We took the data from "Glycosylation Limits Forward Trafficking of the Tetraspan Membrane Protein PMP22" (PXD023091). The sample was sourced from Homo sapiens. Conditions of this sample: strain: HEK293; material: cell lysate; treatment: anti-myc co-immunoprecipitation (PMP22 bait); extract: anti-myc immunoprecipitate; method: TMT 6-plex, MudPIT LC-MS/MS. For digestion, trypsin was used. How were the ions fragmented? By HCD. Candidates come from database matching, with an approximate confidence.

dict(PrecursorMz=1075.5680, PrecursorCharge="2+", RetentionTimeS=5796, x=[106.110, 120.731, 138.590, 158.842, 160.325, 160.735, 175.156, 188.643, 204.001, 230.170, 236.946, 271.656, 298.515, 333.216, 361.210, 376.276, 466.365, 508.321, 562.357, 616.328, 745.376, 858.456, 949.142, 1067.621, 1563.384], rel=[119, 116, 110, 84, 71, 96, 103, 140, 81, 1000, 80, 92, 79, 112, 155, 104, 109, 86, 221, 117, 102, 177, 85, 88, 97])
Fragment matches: 376.276 = y1 +K[+229.1629], 562.357 = y2 +W, 361.210 = b1 +[+229.1629]-M, 616.328 = b4 +GPT, 745.376 = b5 +E, 858.456 = b6 +L, 333.216 = a1, 230.170 = whole tag
Sequences that fit:
1) [+229.1629]-MGPTELLIEMEDWK[+229.1629] (fairly confident)
Explained intensity: 55%
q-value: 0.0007
Source protein: Fibrinogen beta chain (FGB, P02675)
Location: 335-348
Taxon: Homo sapiens